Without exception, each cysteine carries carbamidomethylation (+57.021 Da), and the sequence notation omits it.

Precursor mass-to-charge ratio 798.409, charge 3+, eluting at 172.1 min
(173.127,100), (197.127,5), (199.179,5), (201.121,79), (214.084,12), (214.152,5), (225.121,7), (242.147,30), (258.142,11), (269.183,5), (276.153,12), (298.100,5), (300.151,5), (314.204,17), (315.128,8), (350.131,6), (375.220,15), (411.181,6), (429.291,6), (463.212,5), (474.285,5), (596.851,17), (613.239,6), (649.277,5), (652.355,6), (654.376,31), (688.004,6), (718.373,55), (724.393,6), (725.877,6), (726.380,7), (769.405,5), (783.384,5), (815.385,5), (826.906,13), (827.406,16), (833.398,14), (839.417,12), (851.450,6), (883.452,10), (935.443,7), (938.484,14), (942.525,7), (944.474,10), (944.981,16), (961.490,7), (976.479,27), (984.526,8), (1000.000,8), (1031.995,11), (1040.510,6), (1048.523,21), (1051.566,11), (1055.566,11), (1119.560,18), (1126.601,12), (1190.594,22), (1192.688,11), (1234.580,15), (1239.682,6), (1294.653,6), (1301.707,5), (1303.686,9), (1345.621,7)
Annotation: 276.153 is y2 | 375.220 is y3 | 474.285 is y4 | 718.373 is y6 | 833.398 is y7 | 961.490 is y8 | 1048.523 is y9 | 1119.560 is y10 | 1190.594 is y11 | 1303.686 is y12 | 725.877 is y13++ | 783.384 is y14++ | 826.906 is y15++ | 883.452 is y16++ | 976.479 is y18++ | 1040.510 is y19++ | 201.121 is b2 | 314.204 is b3 | 258.142 is y2-H2O | 654.376 is y6-CH4SO | 769.405 is y7-CH4SO | 815.385 is y7-H2O | 944.474 is y8-NH3 | 984.526 is y9-CH4SO | 1055.566 is y10-CH4SO | 1126.601 is y11-CH4SO | 1239.682 is y12-CH4SO | 851.450 is y16-CH4SO++ | 1031.995 is y19-NH3++ | 173.127 is a2 | 214.152 is internal LQ-CO | 242.147 is internal LQ | 300.151 is internal GEL | 315.128 is internal QGE | 350.131 is internal SDF | 463.212 is internal LSDF | 726.380 is y13++ isotope | 827.406 is y15++ isotope
Sequence: SLLQGELSDFLAASKDPM(ox)VVEK
Estimated confidence: 90%
Elemental formula: C105H173N25O36S
Theoretical neutral mass: 2392.2196 Da
Matched intensity: 75%
Cleavages seen: 17 of 21
From protein: Protein S100-A1 isoform X1 (s100a1, A0AC58HGB7)
Taxon: Danio rerio

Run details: The biological material was derived from Danio rerio. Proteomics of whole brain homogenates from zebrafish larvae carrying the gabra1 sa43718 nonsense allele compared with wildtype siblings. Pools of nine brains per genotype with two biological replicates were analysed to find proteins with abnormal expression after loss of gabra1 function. Sample conditions: material: whole brain homogenate. Protease used: trypsin. Measurements were performed with Q Exactive as the instrument.